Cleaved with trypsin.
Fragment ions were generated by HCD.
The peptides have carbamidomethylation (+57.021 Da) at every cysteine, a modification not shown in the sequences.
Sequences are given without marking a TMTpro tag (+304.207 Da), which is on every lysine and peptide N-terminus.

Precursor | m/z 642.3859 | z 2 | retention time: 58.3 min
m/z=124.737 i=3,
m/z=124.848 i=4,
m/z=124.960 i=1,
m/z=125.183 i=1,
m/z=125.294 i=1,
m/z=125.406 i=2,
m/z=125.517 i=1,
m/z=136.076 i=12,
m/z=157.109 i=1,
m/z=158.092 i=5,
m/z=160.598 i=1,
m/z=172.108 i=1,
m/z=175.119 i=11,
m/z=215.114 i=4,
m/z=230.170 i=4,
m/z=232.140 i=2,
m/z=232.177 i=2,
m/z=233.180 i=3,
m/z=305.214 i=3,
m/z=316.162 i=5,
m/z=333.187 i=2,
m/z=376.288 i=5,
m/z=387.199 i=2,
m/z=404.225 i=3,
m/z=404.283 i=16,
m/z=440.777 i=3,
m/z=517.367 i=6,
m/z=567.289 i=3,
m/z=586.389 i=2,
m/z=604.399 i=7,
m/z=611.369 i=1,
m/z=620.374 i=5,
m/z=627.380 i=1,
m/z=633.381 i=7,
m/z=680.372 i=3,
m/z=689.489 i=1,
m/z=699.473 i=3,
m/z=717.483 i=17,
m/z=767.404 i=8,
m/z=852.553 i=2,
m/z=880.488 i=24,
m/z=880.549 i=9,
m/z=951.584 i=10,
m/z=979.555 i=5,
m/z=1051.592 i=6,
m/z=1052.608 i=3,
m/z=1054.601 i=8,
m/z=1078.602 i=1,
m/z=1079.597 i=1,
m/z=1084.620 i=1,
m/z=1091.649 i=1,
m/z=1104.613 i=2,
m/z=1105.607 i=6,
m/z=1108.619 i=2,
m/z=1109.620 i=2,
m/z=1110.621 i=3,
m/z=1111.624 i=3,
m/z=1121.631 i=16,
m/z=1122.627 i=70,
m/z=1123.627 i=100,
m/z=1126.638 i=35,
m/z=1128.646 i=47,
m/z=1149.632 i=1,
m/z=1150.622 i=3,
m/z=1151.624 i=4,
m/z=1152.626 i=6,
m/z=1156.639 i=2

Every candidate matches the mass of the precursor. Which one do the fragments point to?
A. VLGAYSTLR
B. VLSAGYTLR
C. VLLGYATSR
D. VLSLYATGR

The answer is D.

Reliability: 0.99
Peak assignments: Y immonium 136.08; y_1-H2O+ 157.11; y_1-NH3+ 158.09; y_1+ 175.12; y_2-NH3+ 215.11; y_2+ 232.14; whole tag 305.21; y_3-NH3+ 316.16; y_3+ 333.19; a_1+ 376.29; y_4-NH3+ 387.20; y_4+ 404.23; b_1+ 404.28; b_2+ 517.37; y_5+ 567.29; b_3-H2O+ 586.39; b_3+ 604.40; precursor-H2O++ 633.38; y_6+ 680.37; a_4+ 689.49; b_4-H2O+ 699.47; b_4+ 717.48; y_7+ 767.40; a_5+ 852.55; y_8+ 880.49; b_5+ 880.55; b_6+ 951.58; b_8-H2O+ 1091.65